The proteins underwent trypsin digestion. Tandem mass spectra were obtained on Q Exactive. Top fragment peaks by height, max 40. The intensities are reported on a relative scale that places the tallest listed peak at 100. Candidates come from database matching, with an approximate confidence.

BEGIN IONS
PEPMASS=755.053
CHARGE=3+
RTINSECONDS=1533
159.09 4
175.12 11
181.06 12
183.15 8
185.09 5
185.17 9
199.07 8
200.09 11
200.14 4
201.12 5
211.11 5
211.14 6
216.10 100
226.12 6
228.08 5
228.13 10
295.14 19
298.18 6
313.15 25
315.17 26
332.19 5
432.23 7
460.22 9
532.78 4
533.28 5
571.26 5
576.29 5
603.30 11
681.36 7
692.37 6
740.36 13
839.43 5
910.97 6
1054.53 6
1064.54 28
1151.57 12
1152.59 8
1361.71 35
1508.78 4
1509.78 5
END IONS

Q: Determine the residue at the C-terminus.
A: Arginine, symbol R.

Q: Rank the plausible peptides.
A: SQVQPSQFPLSPQVHWQNR
Match probability: 99%

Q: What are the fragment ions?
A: immonium W at 159.09, y1 at 175.12, internal PL-CO at 183.15, internal PS at 185.09, b2-NH3 at 199.07, internal QV-CO at 200.14, internal LS at 201.12, internal PL at 211.14, b2 at 216.10, internal QP at 226.12, internal QV at 228.13, internal QPS-H2O at 295.14, internal PLS at 298.18, internal QPS at 313.15, b3 at 315.17, internal PSQF at 460.22, y8(2+) at 532.78, y8(2+) M+1 at 533.28, y9(2+) at 576.29, y4 at 603.30, y11(2+) at 681.36, y5 at 740.36, y6 at 839.43, y15(2+) at 910.97, y8 at 1064.54, y9 at 1151.57, y11 at 1361.71, y12 at 1508.78, y12 M+1 at 1509.78

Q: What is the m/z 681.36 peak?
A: That's y11(2+) at m/z 681.36, in other words the last 11 residues (PLSPQVHWQNR), charge 2+.

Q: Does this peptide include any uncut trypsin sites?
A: None were missed.

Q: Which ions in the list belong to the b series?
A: b2 and b3.